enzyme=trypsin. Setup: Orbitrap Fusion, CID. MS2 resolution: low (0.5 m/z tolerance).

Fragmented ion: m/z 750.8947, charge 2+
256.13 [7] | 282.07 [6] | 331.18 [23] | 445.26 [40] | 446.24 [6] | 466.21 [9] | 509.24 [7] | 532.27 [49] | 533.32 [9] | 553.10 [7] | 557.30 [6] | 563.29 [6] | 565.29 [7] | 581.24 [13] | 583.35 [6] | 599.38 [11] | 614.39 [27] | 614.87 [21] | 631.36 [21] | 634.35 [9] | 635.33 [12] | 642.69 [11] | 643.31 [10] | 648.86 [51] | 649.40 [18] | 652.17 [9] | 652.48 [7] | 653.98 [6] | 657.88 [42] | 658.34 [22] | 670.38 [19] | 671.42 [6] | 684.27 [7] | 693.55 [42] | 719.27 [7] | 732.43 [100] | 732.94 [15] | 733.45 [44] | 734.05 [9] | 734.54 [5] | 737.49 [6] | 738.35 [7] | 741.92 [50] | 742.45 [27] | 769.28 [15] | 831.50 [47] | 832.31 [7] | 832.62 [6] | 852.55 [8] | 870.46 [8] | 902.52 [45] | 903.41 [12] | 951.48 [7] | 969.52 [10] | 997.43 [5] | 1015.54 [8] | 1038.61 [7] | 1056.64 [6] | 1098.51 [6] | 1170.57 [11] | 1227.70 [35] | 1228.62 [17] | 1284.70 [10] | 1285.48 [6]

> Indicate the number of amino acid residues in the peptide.
Its length is 15 residues.

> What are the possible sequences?
VSSPDLAVTVSNPSK
ID confidence: almost certain

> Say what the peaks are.
| m/z | ion |
|---|---|
| 732.43 | y7 |
| 648.86 | y13-H2O++ |
| 741.92 | precursor-H2O++ |
| 532.27 | y5 |
| 831.50 | y8 |
| 902.52 | y9 |
| 657.88 | y13++ |
| 445.26 | y4 |
| 1227.70 | y12 |
| 614.39 | y12++ or y6-NH3 |
| 331.18 | y3 |
| 631.36 | y6 |
| 670.38 | b7 |
| 1228.62 | y12 13C |
| 769.28 | b8 |
| 581.24 | b6-H2O |
| 903.41 | y9 13C |
| 1170.57 | b12 |
| 599.38 | b6 |
| 969.52 | b10 |
| 533.32 | y5 13C |
| 1015.54 | y10 |
| 852.55 | b9-H2O |
| 870.46 | b9 |
| 951.48 | b10-H2O |
| 1038.61 | b11-H2O |
| 652.48 | b7-H2O |
| 832.31 | y8 13C |
| 256.13 | b3-H2O |
| 671.42 | b7 13C |
| 1056.64 | b11 |
| 446.24 | y4 13C |

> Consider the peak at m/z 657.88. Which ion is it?
That peak, m/z 657.88, is y13++: the last 13 residues (SPDLAVTVSNPSK), charge 2+.

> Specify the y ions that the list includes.
y3, y4, y5, y6, y7, y8, y9, y10, y12 and y13.

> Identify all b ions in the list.
b6, b7, b8, b9, b10, b11 and b12.

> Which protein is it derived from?
PX domain-containing protein (AB1Y20_012759, A0AB34IJD0), residues 103 to 117.